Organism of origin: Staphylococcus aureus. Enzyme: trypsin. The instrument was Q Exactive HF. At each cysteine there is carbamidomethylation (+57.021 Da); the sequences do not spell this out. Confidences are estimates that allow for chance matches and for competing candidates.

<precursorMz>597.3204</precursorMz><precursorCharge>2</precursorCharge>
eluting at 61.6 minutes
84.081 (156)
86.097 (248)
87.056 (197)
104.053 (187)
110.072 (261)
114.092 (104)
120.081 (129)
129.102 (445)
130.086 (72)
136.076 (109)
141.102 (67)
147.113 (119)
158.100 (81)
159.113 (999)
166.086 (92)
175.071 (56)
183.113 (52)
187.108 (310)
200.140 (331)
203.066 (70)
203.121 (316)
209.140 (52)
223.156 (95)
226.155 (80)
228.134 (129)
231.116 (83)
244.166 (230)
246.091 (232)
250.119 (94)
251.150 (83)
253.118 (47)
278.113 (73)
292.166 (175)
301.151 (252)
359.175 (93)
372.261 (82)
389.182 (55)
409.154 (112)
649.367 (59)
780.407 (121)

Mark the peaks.
159.113 a2, 129.102 y1-18, 200.140 int. NI-28, 187.108 b2, 301.151 b3, 86.097 imm. L/I, 246.091 int. MN, 244.166 y2, 87.056 imm. N, 104.053 imm. M, 292.166 int. YK, 84.081 imm. K-17, 228.134 int. NI, 780.407 y6, 147.113 y1, 409.154 int. MNY, 136.076 imm. Y, 250.119 int. NY-28, 359.175 int. NIM, 372.261 y3, 226.155 y2-18, 278.113 int. NY, 130.086 y1-17, 649.367 y5

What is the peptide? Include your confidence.
SVNIMNYKPK, probability 99%

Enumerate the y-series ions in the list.
y1, y2, y3, y5 and y6.

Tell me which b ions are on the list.
b2 and b3.

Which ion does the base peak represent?
m/z 159.113, ion a2, the first 2 residues (SV), charge 1+, minus CO.